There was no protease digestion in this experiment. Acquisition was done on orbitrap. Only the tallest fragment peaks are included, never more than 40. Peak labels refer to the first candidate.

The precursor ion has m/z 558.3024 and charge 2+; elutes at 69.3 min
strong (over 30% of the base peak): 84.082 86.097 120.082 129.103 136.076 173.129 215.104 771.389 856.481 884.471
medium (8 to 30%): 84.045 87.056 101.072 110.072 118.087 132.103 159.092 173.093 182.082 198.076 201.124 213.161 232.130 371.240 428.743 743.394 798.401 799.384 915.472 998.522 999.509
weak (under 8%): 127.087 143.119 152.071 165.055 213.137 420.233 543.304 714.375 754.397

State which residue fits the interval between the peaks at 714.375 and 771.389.
The difference is 57.014, which corresponds to glycine (G), residue mass 57.021.

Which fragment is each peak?
L/I immonium = 86.097; N immonium = 87.056; y1 = 118.087; W immonium = 159.092; a2 = 173.129; b2 = 201.124; y2-NH3 = 215.104; y2 = 232.130; b4 = 543.304; b6 = 714.375; a7 = 743.394; b7 = 771.389; a8 = 856.481; b8 = 884.471; y8 = 915.472; b9 = 998.522

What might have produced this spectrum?
* SLWRGNGINV - 0.99

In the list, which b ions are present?
b2, b4, b6, b7, b8 and b9.

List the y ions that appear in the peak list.
y1, y2 and y8.

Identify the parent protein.
Mitochondrial adenyl nucleotide antiporter SLC25A25 (SLC25A25, Q6KCM7), residues 241 to 250; the same sequence is also encoded elsewhere (other genes: 2).

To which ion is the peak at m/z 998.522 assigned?
For m/z 998.522, the assignment is b9: the first 9 residues (SLWRGNGIN), charge 1+.